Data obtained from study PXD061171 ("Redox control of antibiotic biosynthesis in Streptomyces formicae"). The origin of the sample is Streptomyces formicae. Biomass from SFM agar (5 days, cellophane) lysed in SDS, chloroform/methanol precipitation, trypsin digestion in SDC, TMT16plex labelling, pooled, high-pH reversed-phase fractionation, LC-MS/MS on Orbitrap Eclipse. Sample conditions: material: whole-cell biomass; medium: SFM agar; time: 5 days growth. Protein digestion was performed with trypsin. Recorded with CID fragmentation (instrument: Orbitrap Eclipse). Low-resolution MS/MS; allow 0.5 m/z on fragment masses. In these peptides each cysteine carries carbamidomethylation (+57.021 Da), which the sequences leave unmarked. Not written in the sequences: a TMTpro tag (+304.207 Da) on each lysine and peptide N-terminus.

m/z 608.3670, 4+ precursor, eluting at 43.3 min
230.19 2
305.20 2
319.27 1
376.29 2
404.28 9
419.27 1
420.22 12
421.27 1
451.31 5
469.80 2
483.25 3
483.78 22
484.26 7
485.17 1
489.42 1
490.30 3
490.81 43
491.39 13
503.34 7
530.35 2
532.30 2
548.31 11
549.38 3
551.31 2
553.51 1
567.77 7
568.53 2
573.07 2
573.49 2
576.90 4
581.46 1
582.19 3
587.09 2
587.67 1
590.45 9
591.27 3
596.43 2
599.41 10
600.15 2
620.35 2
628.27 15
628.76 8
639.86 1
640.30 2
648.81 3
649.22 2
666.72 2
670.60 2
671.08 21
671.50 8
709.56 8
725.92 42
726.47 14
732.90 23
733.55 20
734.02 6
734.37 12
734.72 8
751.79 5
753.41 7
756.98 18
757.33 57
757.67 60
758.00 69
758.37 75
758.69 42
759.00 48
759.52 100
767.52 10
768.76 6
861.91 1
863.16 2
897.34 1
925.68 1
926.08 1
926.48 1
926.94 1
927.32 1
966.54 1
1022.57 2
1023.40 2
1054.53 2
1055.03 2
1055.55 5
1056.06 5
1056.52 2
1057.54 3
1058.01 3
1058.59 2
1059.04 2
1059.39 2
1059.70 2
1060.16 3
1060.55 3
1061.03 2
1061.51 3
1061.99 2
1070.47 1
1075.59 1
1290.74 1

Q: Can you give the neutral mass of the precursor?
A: 2429.439 Da; that is (m/z − 1.00728) times 4.

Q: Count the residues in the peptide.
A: A total of 13 residues.

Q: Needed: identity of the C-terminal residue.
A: Lysine (K)

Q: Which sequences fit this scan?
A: DGGKPAGSGDKPK (high)

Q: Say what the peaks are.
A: 490.81 y3++ | 725.92 b10++ | 732.90 y9++ | 483.78 b4++ | 671.08 y12+++ | 420.22 b1+ | 548.31 y2+ | 451.31 y1+ | 576.90 y5++ | 549.38 y2+ isotope | 648.81 y7++ | 620.35 y6++ | 530.35 y2-H2O+ | 421.27 b1+ isotope

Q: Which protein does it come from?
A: Secreted protein (KY5_4572c, A0A291QCS6), residues 250 to 262.

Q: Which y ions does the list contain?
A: y1, y2, y3, y5, y6, y7, y9 and y12.

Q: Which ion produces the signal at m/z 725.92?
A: m/z 725.92 is b10++: the first 10 residues (DGGKPAGSGD), charge 2+.